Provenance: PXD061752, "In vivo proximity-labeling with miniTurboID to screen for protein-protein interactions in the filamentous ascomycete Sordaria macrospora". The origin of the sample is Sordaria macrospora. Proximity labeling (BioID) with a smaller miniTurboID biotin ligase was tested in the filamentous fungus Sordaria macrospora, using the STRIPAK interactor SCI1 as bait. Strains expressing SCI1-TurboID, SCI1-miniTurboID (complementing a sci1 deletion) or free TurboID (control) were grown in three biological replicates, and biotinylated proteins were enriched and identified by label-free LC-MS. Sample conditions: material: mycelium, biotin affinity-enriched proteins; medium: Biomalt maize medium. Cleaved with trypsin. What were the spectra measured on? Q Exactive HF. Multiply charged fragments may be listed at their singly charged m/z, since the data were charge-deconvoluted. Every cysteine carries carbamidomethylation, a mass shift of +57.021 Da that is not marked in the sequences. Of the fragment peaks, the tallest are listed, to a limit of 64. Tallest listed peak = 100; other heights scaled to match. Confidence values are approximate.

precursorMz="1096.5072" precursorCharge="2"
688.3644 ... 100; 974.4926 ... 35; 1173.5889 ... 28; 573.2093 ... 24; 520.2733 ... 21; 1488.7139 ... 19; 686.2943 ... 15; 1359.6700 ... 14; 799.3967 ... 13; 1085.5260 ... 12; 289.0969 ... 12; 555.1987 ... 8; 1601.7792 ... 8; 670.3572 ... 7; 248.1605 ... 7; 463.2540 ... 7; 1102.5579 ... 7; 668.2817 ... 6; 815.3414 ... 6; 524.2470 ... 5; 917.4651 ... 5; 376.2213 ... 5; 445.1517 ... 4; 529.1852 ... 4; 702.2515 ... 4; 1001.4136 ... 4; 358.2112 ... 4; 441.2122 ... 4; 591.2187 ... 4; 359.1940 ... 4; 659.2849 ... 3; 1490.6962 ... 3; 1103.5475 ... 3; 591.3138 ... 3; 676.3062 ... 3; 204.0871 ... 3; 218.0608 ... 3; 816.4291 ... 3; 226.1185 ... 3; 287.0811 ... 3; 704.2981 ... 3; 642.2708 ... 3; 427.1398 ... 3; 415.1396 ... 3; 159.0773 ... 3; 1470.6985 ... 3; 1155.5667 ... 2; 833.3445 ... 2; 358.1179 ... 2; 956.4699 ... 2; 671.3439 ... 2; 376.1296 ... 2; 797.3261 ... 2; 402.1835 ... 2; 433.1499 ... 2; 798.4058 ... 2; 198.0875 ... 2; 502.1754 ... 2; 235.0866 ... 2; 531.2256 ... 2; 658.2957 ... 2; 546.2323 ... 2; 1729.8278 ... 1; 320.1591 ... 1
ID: GTGSCGAIEWAQGTQPAGSQTK
Probability correct: 0.95
Not ruled out: GTGCSGAIEWAQGTQPAGSQTK 0.05
The order of two neighbouring residues is in doubt.
Mods: only the fixed ones; Explained intensity: 86%; From protein: Bys1 family protein (SMACR_05106, A0A8S8ZUN4); Species: Sordaria macrospora; Order taken from the database: G1-T2, G3-C5, G6-A7, T21-K22
Fragment matches, taking the likeliest candidate: 688.3644 (y7), 974.4926 (y10), 1173.5889 (y12), 573.2093 (b7-18), 520.2733 (y5), 1488.7139 (y14), 686.2943 (b8-18), 1359.6700 (y13), 799.3967 (y8-17), 1085.5260 (y11-17), 289.0969 (int CGA), 1601.7792 (y15), 670.3572 (y7-18), 248.1605 (y2), 463.2540 (y4), 1102.5579 (y11), 815.3414 (b9-18), 917.4651 (y9), 376.2213 (y3), 445.1517 (b5-18), 1001.4136 (b10-18), 358.2112 (y3-18), 441.2122 (int PAGSQ), 591.2187 (b7), 359.1940 (y3-17), 591.3138 (y6), 676.3062 (a8), 218.0608 (int CG), 816.4291 (y8), 226.1185 (int QP), 704.2981 (b8), 159.0773 (b2), 1470.6985 (y14-18), 1155.5667 (y12-18), 833.3445 (b9), 956.4699 (y10-18), 671.3439 (y7-17), 376.1296 (int SCGA), 402.1835 (int CGAI), 798.4058 (y8-18), 198.0875 (b3-18), 502.1754 (b6-18), 1729.8278 (y17)